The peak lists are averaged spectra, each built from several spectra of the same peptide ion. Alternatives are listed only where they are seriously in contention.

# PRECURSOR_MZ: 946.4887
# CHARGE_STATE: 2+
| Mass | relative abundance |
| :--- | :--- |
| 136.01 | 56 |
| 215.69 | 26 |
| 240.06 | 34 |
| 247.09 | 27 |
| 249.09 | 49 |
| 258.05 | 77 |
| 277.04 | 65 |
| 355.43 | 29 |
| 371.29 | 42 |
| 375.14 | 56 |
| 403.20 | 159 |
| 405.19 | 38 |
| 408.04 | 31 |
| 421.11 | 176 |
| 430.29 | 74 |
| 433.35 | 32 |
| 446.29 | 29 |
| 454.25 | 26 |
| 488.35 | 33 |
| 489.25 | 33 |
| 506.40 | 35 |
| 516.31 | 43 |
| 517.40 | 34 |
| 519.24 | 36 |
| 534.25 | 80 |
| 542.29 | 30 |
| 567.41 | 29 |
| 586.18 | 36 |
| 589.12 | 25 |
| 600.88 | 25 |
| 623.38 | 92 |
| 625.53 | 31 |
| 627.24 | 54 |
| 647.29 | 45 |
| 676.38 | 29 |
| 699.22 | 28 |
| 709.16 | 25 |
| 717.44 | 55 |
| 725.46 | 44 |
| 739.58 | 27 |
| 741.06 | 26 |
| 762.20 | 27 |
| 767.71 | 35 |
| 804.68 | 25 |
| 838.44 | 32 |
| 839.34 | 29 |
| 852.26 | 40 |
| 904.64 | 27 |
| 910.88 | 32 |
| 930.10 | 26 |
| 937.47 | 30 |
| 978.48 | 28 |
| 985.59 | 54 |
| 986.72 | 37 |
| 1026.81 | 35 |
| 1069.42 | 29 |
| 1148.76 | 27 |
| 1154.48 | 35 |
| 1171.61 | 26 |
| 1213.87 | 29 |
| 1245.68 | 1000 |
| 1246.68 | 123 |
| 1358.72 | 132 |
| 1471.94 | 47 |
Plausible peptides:
1. EQYLIPYFISAHPGTR 99%
Intensity explained: 61%
Backbone bonds with an ion: 9 of 15
Protein match: UPF0313 protein YgiQ (ygiQ, Q46861)
Residues: 560-575
Species: Escherichia coli
Peaks accounted for: {"136.01": "immonium Y", "240.06": "b2-H2O", "403.20": "b3-H2O", "421.11": "b3", "430.29": "y4", "506.40": "a4", "516.31": "b4-H2O", "534.25": "b4", "567.41": "y5", "623.38": "y11^2", "647.29": "b5", "725.46": "y7", "838.44": "y8", "937.47": "parent-H2O^2", "985.59": "y9", "986.72": "y9 M+1", "1148.76": "y10", "1245.68": "y11", "1246.68": "y11 M+1", "1358.72": "y12", "1471.94": "y13"}

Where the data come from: Source organism: Escherichia coli. The technique used to fragment the peptides was HCD. Low-resolution MS/MS; allow 0.5 m/z on fragment masses.